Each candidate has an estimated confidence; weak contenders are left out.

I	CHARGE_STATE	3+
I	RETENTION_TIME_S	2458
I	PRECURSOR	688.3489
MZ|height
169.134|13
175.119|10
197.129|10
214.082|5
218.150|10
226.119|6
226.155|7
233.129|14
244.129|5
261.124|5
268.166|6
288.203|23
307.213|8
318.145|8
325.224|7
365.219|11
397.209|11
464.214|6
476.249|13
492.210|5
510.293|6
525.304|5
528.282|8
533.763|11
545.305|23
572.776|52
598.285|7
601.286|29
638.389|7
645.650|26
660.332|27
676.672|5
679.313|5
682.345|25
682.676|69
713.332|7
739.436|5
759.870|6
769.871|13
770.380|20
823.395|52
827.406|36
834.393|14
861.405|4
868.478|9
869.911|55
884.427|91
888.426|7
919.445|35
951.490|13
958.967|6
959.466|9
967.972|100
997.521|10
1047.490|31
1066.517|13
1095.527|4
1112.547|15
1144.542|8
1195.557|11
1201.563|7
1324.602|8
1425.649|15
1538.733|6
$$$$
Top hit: KPVAELTEEDKYDQELR
Chance of being right: 99%
Mods: none; Theoretical neutral mass: 2062.0219 Da; Precursor mass error: +1.5 ppm; Intensity explained: 70%; Protein match: Small ribosomal subunit protein uS7m (Mrps7, A0A8C2MSR5); Location: 53-69; Species: Cricetulus griseus; Precursor neutral mass: 2062.025 Da
Assigned peaks: 175.12: y1; 288.20: y2; 545.31: y4; 660.33: y5; 823.40: y6; 951.49: y7; 476.25: y7²⁺; 1066.52: y8; 533.76: y8²⁺; 1195.56: y9; 598.29: y9²⁺; 1324.60: y10; 1425.65: y11; 713.33: y11²⁺; 1538.73: y12; 769.87: y12²⁺; 834.39: y13²⁺; 869.91: y14²⁺; 919.45: y15²⁺; 967.97: y16²⁺; 645.65: y16³⁺; 226.16: b2; 325.22: b3; 525.30: b5; 638.39: b6; 739.44: b7; 868.48: b8; 997.52: b9; 1112.55: b10; 759.87: b13²⁺; 888.43: b15²⁺; 528.28: y4-NH3; 861.41: y14-NH3²⁺; 958.97: y16-H2O²⁺; 959.47: y16-NH3²⁺; 307.21: b3-H2O; 1095.53: b10-NH3; 682.35: precursor-H2O³⁺; 682.68: precursor-NH3³⁺; 169.13: int. PV-CO; 197.13: int. PV; 244.13: int. DK; 268.17: int. PVA; 397.21: int. PVAE; 510.29: int. PVAEL; 770.38: y12²⁺+i

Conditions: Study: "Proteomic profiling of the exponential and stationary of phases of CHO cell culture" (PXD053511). The sample analysed here came from Cricetulus griseus. Conditions of this sample: strain: CHO-K1GS (non-antibody producing); material: cell pellet; medium: CD FortiCHO with 4 mM L-glutamine; treatment: cycloheximide before harvest; dose: 100 µg/ml for 5 min; time: 96 h (exponential phase). The sample was digested using trypsin. Measured on Orbitrap Eclipse (HCD).